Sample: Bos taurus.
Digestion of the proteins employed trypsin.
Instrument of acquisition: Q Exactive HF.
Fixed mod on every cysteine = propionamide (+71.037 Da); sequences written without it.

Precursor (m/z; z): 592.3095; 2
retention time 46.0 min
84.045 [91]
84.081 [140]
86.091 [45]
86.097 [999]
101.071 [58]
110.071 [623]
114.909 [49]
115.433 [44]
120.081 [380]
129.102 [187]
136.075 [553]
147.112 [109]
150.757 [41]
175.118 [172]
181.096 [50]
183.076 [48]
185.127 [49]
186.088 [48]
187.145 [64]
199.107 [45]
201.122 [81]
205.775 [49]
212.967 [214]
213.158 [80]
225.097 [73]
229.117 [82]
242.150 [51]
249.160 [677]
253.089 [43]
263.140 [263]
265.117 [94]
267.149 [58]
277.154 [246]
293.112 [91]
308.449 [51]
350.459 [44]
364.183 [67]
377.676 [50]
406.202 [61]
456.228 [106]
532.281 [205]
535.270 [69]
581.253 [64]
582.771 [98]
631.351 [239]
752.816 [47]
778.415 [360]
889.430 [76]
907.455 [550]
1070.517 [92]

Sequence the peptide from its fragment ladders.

At charge 2+, a precursor m/z of 592.3095 gives a neutral mass of 1182.604 Da.

y ions read from the C-terminal end; the starting point is water plus a proton (19.018):
y1 175.118: +156.100 = R
y? 532.281: +357.163 = residues not identified by this step
y? 631.351: +99.070 = V
y? 778.415: +147.064 = F
y? 907.455: +129.040 = E
y? 1070.517: +163.062 = Y
Last y ion to MH+: 113.09 = L/I

b series, N-terminal end first, starting from the mass of a proton (1.007):
b2 277.154: +276.147 = a gap that could be L/I + Y
b3 406.202: +129.048 = E

What the steps support is LYEFV(357.163 Da)R; they leave the rest open. Any L could be I.

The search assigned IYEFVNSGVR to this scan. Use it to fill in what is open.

357.163 = NSGV (calculated 357.165)
The whole peptide comes to 1182.603 Da, against 1182.604 measured.

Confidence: confident, 99%
Fragment matches:
84.045: immonium E-H2O
86.097: immonium L/I
120.081: immonium F
136.075: immonium Y
175.118: y1
249.160: a2
265.117: int. YE-CO
277.154: b2
293.112: int. YE
406.202: b3
532.281: y5
631.351: y6
778.415: y7
907.455: y8
1070.517: y9